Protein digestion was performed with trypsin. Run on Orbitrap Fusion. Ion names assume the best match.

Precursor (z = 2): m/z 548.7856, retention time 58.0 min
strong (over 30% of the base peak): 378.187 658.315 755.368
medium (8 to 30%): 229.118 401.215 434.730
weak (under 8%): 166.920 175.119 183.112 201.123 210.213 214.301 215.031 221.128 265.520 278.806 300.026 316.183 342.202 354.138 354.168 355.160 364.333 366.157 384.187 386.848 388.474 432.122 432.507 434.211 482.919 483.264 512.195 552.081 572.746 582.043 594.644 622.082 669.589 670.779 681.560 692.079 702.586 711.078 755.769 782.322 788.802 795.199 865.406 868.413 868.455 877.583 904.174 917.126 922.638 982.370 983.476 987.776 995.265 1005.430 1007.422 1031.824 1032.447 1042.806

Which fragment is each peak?
755.368 (y7); 378.187 (y7++); 658.315 (y6); 229.118 (b2); 401.215 (y3); 434.730 (y8++); 201.123 (a2); 983.476 (y9); 384.187 (y3-NH3); 342.202 (b3); 355.160 (internal PGAE); 175.119 (y1); 868.455 (y8)

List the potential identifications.
  IDLPGAEPER	firm, 99%

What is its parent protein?
Translation factor GUF1 homolog, chloroplastic (CHLRE_03g165000v5, A0A2K3DWN1), residues 155 to 164.

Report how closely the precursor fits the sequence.
The calculated m/z comes out at 548.7853, for an error of +0.6 ppm.

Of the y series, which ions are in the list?
y1, y3, y6, y7, y8 and y9.